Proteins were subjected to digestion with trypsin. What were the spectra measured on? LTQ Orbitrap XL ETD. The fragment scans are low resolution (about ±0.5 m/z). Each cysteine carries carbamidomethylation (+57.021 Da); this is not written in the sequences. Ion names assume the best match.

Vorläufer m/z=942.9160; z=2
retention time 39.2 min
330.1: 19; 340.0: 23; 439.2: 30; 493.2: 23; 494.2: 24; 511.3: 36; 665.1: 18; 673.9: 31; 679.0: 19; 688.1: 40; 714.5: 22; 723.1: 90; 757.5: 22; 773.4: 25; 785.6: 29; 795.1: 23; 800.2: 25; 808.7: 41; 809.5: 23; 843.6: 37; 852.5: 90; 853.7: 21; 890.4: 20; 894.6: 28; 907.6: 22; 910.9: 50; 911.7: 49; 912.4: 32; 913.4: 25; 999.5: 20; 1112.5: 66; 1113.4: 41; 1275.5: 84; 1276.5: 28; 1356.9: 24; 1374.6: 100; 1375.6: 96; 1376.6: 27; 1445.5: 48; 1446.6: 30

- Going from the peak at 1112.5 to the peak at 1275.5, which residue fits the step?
  Difference 163.0, in line with tyrosine (Y) (residue mass 163.1).

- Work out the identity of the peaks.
    511.3 y5
  773.4 y7 +YV
  785.6 y14^2+
  907.6 y16^2+ +ED
  688.1 b6
  912.4 b8 +SH
  999.5 b9 +S
  1112.5 b10 +L
  1275.5 b11 +Y
  1374.6 b12 +V
  1445.5 b13 +A
  852.5 b16^2+ +GNS
  493.2 y5-H2O
  494.2 y5-NH3
  1113.4 b10 isotope
  1276.5 b11 isotope
  1375.6 b12 isotope
  1446.6 b13 isotope

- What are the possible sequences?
  AEDDKESHSLYVAGNSY
Reliability: near certain, 99%